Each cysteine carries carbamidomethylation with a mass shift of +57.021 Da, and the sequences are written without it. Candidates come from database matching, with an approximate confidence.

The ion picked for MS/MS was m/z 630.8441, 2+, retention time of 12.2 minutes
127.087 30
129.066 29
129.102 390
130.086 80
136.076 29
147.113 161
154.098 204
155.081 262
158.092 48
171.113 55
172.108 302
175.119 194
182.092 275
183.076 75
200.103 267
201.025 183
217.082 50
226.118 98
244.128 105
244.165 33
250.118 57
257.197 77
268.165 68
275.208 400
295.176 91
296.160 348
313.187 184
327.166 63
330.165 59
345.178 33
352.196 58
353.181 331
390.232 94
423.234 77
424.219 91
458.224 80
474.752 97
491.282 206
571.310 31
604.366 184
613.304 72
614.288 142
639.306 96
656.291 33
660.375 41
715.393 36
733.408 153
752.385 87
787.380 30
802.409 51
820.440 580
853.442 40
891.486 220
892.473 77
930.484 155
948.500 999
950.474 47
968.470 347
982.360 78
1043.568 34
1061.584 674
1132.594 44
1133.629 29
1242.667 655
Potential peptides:
1. QALGASELTDKK [0.99]
Modifications: none
Calculated mass: 1259.6721 Da
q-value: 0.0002
From protein: Aquaporin AQPAn.G isoform X1 (410915, A0A7M7GXI0)
Species: Apis mellifera
Fragment assignments:
147.11  y1
275.21  y2
390.23  y3
491.28  y4
604.37  y5
733.41  y6
820.44  y7
891.49  y8
948.50  y9
474.75  y9^2
1061.58  y10
200.10  b2
313.19  b3
129.10  y1-18
130.09  y1-17
257.20  y2-18
715.39  y6-18
930.48  y9-18
1043.57  y10-18
182.09  b2-18
183.08  b2-17
295.18  b3-18
296.16  b3-17
352.20  b4-18
353.18  b4-17
423.23  b5-18
424.22  b5-17
639.31  b7-18
853.44  b9-18
968.47  b10-18
172.11  a2
129.07  GA internal
171.11  LG internal
217.08  SE internal
244.13  DK internal
327.17  TDK-18 internal
330.17  SEL internal
345.18  TDK internal

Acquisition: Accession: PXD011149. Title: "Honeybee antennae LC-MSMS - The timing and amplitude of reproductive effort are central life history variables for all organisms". Origin (species): Apis mellifera. enzyme=trypsin. The data come from Q Exactive.